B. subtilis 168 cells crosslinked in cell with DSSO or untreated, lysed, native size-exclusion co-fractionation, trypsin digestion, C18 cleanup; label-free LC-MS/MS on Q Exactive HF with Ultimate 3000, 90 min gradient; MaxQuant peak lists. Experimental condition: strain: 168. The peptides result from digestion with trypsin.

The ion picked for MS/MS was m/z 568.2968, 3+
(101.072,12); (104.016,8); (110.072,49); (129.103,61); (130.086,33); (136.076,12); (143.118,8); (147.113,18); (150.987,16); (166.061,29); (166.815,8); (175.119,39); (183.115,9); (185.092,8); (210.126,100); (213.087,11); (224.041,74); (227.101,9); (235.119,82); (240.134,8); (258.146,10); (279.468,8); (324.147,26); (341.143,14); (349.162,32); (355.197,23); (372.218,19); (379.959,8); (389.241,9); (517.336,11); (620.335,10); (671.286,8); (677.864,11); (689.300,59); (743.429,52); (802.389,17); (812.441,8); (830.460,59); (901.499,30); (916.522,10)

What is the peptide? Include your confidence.
PHNPDQLASPEKLEK (confidence 0.99)

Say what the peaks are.
101.072 (imm(Q)), 110.072 (imm(H)), 129.103 (y1-H2O), 130.086 (y1-NH3), 147.113 (y1), 185.092 (int(SP)), 213.087 (int(PD)), 227.101 (int(PE)), 235.119 (b2), 258.146 (y2-H2O), 341.143 (int(PDQ)), 349.162 (b3), 355.197 (int(PEK)), 372.218 (y6^2+), 389.241 (y3), 517.336 (y4), 620.335 (y11-H2O^2+), 671.286 (b6-H2O), 677.864 (y12^2+), 689.300 (b6), 743.429 (y6), 802.389 (b7), 830.460 (y7), 901.499 (y8)

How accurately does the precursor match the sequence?
The m/z should be 568.2968 in theory, so the error is 0.0 ppm.

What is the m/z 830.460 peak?
m/z 830.460 is y7: the last 7 residues (SPEKLEK), charge 1+.

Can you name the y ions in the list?
y1, y3, y4, y6, y7, y8 and y12.